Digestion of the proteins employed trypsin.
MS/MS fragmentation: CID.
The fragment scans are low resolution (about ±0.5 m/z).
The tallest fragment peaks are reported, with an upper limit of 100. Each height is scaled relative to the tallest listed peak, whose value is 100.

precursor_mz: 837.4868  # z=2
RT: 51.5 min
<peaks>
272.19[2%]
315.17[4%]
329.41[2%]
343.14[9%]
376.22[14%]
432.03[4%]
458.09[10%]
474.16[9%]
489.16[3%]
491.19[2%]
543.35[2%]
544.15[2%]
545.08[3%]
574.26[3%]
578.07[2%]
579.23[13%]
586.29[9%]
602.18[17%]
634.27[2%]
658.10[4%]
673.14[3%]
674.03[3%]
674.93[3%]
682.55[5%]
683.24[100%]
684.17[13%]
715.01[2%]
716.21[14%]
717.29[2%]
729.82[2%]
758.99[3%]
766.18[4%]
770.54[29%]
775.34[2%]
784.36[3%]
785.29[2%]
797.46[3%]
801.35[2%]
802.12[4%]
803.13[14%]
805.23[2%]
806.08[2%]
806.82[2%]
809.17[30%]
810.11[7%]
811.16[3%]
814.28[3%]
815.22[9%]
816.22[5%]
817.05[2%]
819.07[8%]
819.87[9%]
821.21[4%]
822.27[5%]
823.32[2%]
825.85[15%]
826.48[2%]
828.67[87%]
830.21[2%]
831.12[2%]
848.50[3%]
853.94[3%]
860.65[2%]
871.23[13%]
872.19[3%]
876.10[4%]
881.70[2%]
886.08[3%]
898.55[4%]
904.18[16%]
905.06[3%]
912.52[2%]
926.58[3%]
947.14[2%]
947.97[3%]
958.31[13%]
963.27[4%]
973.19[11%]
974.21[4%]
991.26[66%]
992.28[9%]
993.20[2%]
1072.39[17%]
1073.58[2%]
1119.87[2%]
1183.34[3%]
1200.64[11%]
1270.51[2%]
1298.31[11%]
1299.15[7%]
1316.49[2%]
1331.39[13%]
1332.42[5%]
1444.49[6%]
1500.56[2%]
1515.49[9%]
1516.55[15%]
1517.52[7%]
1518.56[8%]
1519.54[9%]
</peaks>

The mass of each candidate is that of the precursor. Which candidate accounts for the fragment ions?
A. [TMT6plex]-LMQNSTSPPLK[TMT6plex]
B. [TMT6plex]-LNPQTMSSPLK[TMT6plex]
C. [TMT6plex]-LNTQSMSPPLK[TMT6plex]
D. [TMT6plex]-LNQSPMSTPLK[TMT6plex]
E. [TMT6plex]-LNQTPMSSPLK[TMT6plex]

[TMT6plex]-LMQNSTSPPLK[TMT6plex], labeled A.

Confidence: 99%
Matched peaks: 376.22 is y1; 489.16 is y2; 586.29 is y3; 683.24 is y4; 871.23 is y6; 958.31 is y7; 1072.39 is y8; 1200.64 is y9; 1331.39 is y10; 343.14 is b1; 474.16 is b2; 602.18 is b3; 716.21 is b4; 803.13 is b5; 904.18 is b6; 991.26 is b7; 1298.31 is b10; 973.19 is b7-H2O; 315.17 is a1; 574.26 is a3; 963.27 is a7; 1270.51 is a10; 828.67 is precursor-H2O++; 684.17 is y4 iso1; 717.29 is b4 iso1; 872.19 is y6 iso1; 905.06 is b6 iso1; 992.28 is b7 iso1; 1073.58 is y8 iso1; 1299.15 is b10 iso1; 1332.42 is y10 iso1